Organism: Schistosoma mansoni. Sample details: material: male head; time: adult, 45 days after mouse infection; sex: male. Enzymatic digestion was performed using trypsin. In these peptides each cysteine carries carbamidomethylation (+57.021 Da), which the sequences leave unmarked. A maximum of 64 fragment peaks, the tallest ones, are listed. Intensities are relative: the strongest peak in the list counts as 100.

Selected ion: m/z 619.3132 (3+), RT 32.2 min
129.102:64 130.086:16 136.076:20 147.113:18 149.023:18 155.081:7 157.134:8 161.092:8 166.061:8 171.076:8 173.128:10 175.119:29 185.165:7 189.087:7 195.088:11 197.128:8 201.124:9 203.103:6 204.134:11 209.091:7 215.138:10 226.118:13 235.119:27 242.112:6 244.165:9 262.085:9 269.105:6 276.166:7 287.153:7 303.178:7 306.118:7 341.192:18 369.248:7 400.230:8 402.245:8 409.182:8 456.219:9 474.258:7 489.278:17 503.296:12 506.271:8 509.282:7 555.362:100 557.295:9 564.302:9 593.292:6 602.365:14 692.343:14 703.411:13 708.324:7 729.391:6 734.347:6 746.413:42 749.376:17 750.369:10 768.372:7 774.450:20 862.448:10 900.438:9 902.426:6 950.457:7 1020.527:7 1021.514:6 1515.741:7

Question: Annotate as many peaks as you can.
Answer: 147.113: y1 | 204.134: y2 | 341.192: y3 | 456.219: y4 | 692.343: y6 | 749.376: y7 | 862.448: y8 | 1020.527: y10 | 1515.741: b14 | 129.102: y1-H2O | 130.086: y1-NH3 | 226.118: b2-H2O

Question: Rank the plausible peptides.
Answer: DKPHMNIGTIGHVDHGK (confidence 0.99)

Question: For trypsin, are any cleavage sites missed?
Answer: None present.

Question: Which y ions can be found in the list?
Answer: y1, y2, y3, y4, y6, y7, y8 and y10.

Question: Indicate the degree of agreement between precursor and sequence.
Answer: The theoretical m/z is 619.3126, which gives an error of +1.0 ppm.